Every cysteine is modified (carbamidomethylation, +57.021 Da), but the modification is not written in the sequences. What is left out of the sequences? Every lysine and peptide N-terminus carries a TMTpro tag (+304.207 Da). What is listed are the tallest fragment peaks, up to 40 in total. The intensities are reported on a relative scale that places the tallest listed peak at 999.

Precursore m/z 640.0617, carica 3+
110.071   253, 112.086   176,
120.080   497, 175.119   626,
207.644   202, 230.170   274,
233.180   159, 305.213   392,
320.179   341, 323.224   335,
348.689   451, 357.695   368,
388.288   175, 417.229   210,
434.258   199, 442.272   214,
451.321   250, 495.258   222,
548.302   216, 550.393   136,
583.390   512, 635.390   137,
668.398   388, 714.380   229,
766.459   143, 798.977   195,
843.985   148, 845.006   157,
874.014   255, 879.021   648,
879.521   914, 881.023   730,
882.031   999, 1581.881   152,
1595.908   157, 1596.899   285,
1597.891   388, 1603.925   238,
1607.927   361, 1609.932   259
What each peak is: 112.086 is imm(R-NH3) | 175.119 is y1 | 305.213 is whole tag | 434.258 is b1 | 548.302 is b2 | 583.390 is y5 | 668.398 is b6 2+ | 766.459 is b8 2+
Peptide call: ENINQKPVVLR
Estimated confidence: very high, 99%
Molecular formula: C73[13C]14H150N20[15N]4O23
Theoretical neutral mass: 1917.1657 Da
Intensity explained: 20%
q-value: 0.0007
Order not fixed by the main ion series: I3-K6, P7-V8, V9-L10

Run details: Species of origin: Homo sapiens. Recorded for this sample: run type: fraction series; material: spinal cord tissue; extract: high-pH reversed-phase peptide fraction; fraction: 05. The proteins underwent trypsin digestion. MS instrument: Orbitrap Astral | fragmentation: HCD.